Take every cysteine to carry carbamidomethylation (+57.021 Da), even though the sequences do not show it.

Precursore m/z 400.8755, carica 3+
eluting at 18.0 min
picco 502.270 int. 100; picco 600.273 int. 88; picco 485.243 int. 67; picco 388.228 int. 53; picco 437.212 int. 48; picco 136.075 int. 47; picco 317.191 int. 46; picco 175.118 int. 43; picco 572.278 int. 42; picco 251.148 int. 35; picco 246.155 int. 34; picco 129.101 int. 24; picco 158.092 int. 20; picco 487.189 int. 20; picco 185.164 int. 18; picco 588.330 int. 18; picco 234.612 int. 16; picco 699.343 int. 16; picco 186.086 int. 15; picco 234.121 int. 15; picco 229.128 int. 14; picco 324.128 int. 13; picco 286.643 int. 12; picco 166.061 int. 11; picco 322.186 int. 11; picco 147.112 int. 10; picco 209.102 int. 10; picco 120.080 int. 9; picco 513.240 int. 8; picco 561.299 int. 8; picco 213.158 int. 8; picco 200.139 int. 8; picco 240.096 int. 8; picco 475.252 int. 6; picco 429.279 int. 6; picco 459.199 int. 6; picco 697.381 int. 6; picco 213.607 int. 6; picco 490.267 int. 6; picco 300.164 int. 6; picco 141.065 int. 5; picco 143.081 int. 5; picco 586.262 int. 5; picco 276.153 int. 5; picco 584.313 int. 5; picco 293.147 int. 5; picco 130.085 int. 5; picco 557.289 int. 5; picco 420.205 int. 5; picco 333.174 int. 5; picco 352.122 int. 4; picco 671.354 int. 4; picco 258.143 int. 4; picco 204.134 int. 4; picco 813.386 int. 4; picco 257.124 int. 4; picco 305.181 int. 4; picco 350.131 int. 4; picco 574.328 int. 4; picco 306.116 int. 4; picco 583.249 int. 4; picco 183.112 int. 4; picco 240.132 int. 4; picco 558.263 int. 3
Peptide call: IHADYVNAAAR
Match confidence: almost certain
Modified residues: none
Intensity explained: 72%
Organism: Caenorhabditis elegans
Order not shown by the fragments: I1-H2
Assignments:
- immonium Y, 136.075
- int AA, 143.081
- y1-NH3, 158.092
- y1, 175.118
- int NA, 186.086
- int HA, 209.102
- y2-NH3, 229.128
- y2, 246.155
- b2, 251.148
- int NAA, 257.124
- y3-NH3, 300.164
- y3, 317.191
- b3, 322.186
- int HAD, 324.128
- int ADY, 350.131
- y4, 388.228
- b4, 437.212
- y5-NH3, 485.243
- int HADY, 487.189
- y5, 502.270
- a5, 572.278
- y6-NH3, 584.313
- b5, 600.273
- b6, 699.343
- b7, 813.386

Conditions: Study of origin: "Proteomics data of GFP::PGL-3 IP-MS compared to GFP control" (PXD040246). Sample origin: Caenorhabditis elegans. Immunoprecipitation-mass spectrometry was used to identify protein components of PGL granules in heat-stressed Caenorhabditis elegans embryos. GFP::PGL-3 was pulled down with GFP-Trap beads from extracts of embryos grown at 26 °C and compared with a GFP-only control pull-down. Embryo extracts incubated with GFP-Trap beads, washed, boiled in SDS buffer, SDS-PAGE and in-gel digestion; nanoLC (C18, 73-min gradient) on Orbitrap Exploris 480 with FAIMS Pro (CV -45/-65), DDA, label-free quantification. Sample details: material: embryos; treatment: heat stress (26 °C); extract: GFP-Trap immunoprecipitation. Enzymatic digestion was performed using trypsin. Instrument = Orbitrap Exploris 480; fragmentation = HCD.